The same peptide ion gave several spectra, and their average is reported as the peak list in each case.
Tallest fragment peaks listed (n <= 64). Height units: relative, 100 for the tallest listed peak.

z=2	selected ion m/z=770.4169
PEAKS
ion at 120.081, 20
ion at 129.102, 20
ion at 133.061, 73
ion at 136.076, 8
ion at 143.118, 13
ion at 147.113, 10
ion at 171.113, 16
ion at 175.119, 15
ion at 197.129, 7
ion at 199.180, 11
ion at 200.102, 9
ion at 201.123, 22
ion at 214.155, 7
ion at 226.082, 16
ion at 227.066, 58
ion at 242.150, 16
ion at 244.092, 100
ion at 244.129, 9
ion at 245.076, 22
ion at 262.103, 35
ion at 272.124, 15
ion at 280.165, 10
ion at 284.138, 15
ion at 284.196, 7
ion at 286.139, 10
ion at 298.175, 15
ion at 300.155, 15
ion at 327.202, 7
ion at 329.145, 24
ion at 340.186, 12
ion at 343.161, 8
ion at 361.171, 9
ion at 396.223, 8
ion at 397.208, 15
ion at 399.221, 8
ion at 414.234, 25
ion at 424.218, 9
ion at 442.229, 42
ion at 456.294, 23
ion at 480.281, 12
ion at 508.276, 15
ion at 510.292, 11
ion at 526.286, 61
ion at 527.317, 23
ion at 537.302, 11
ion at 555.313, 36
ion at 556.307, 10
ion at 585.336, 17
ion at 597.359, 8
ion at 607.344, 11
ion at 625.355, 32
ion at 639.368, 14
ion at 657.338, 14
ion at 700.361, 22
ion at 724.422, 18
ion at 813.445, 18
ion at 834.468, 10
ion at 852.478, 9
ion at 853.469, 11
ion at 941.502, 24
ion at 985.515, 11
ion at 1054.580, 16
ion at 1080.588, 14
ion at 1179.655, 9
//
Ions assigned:
y1: 133.061
y2-H2O: 244.092
a3: 244.129
y2-NH3: 245.076
y2: 262.103
b3: 272.124
internal PTV-H2O: 280.165
internal GLL: 284.196
internal PTV: 298.175
internal GVGL: 327.202
b4: 329.145
y3-H2O: 343.161
y3: 361.171
a5: 414.234
b5-H2O: 424.218
b5: 442.229
internal PTVLD: 526.286
a6: 527.317
b6-H2O: 537.302
b6: 555.313
b6 13C: 556.307
internal PTVLDV: 625.355
b9-H2O: 834.468
b9: 852.478
y9: 985.515
b11: 1080.588
b12: 1179.655
Candidate peptides: {"DGVGLLPTVLDVVEN": "99%"}
Calculated mass: 1538.8192 Da; Matched intensity: 53%; Backbone bonds with an ion: 9 of 14; From protein: D-methionine-binding lipoprotein MetQ (metQ, P28635); Taxon: Escherichia coli; Residues the ladder does not order: D1-V3, P7-V9, L10-D11

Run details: The sample is from Escherichia coli. Fragmentation method: HCD.